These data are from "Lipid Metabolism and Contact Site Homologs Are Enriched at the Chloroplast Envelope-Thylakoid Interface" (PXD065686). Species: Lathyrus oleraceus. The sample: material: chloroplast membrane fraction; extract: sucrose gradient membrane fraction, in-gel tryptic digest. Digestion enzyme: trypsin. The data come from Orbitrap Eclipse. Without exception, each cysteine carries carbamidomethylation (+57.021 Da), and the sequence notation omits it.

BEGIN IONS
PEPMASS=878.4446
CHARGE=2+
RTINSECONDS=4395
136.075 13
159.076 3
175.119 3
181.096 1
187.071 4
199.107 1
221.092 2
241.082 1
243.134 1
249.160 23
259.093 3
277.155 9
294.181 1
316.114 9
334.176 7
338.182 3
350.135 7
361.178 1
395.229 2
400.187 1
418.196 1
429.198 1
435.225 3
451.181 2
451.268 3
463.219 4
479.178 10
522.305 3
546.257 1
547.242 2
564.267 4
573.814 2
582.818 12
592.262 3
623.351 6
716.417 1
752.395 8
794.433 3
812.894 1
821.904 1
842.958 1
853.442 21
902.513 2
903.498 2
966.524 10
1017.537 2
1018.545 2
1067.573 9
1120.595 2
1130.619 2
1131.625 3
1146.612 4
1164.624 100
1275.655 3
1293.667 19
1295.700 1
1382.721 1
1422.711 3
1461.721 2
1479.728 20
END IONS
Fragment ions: 136.08: imm(Y), 159.08: internal GE-CO, 175.12: y1, 181.10: internal PT-H2O, 187.07: internal GE, 199.11: internal PT, 221.09: internal YG, 241.08: internal EE-H2O, 249.16: a2, 259.09: internal EE, 277.16: b2, 316.11: internal GEE, 334.18: b3, 338.18: y2, 350.14: internal YGE, 435.23: a4, 451.27: y3, 463.22: b4, 479.18: internal YGEE, 522.31: y4, 564.27: a5, 573.81: y10-H2O^2, 582.82: y10^2, 592.26: b5, 623.35: y5, 752.40: y6, 812.89: y14-H2O^2, 821.90: y14^2, 853.44: y7, 966.52: y8, 1067.57: y9, 1146.61: y10-H2O, 1164.62: y10, 1275.66: y11-H2O, 1293.67: y11, 1422.71: y12, 1461.72: y13-H2O, 1479.73: y13
Proposed peptide: IYGEEPTLTETALYR (99%)
PTMs: none
Calculated mass: 1754.8727 Da
Share of listed intensity explained: 90%
Source protein: Protein PLASTID TRANSCRIPTIONALLY ACTIVE 12 (KIW84_015143, A0A9D5H068)
Protein positions: 261-275
Neutral mass: 1754.875 Da
Stretches of unproven order: none